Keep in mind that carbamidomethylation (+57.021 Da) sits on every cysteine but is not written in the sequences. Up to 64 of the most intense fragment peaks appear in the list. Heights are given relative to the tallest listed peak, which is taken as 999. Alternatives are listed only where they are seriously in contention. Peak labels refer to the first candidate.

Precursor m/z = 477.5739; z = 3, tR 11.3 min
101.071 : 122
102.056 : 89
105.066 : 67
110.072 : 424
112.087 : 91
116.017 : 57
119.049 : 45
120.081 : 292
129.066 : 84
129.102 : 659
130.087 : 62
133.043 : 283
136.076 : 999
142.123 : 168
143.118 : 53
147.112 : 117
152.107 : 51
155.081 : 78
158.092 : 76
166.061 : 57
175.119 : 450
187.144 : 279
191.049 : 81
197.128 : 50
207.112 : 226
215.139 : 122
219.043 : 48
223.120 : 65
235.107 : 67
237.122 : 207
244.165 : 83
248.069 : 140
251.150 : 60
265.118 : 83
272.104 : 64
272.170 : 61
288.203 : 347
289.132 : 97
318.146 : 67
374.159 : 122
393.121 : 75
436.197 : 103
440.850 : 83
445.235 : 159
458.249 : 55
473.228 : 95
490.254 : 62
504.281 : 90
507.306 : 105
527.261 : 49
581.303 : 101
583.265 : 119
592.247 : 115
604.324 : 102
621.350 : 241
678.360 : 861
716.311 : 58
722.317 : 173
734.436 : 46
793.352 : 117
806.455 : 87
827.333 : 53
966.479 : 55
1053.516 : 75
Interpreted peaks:
175.12 y1
581.30 y5
678.36 y6
806.46 y7
966.48 y8
1053.52 y9
527.26 y9++
215.14 b2
158.09 y1-NH3
197.13 b2-H2O
187.14 a2
318.15 int. PGY
112.09 R-NH3 immonium
133.04 C(cam) immonium
136.08 Y immonium
Candidate sequences:
1. ITYSCKPGYVSR, very strong, 99%
Modifications: only the fixed ones
Molecular formula: C63H99N17O19S
Theoretical neutral mass: 1429.7024 Da
Error: -1.8 ppm
Bond coverage: 7 of 11
Taxon: Homo sapiens
Peptide ends: one end was not made by the enzyme
Order not shown by the fragments: I1-T2, G8-S11

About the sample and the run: The biological source of the sample is Homo sapiens. The protease here was trypsin. Instrument and fragmentation method: Q Exactive, HCD.